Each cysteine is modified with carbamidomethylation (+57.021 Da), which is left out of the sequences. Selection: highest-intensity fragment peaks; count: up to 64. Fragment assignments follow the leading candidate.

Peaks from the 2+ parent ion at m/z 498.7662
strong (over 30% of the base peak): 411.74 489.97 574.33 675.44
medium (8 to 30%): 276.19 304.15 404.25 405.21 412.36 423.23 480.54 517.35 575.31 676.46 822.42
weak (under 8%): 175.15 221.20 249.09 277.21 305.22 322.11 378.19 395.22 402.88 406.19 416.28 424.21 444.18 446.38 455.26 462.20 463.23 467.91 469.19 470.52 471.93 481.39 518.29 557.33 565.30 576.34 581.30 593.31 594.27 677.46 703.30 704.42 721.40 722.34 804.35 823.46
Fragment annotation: 489.97: parent-18^2+ | 411.74: y7^2+ | 574.33: y5 | 675.44: y6 | 423.23: b4 | 404.25: y3 | 822.42: b8 or y7 | 304.15: b3-18 | 517.35: y4 | 676.46: y6 M+1 | 276.19: y2 | 593.31: b6 | 721.40: b7 | 322.11: b3 | 462.20: b5-18 | 424.21: b4 M+1 | 557.33: y5-17 | 518.29: y4 M+1 | 594.27: b6 M+1 | 703.30: b7-18 | 722.34: b7 M+1 | 463.23: b5-18 M+1
Possible peptides:
  SSFTGLQTR (99%)
Modifications: none; Molecular formula: C42H69N13O15; Intensity explained: 76%; Residues whose order the peaks leave open: T8-R9

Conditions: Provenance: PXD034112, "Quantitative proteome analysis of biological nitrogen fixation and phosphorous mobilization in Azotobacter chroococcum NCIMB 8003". Recorded for this sample: organism: Azotobacter chroococcum; strain: NCIMB 8003; material: cells. Cleaved with trypsin. Recorded with CID fragmentation (instrument: Orbitrap Fusion). Fragment masses are of low resolution, good to about 0.5 m/z.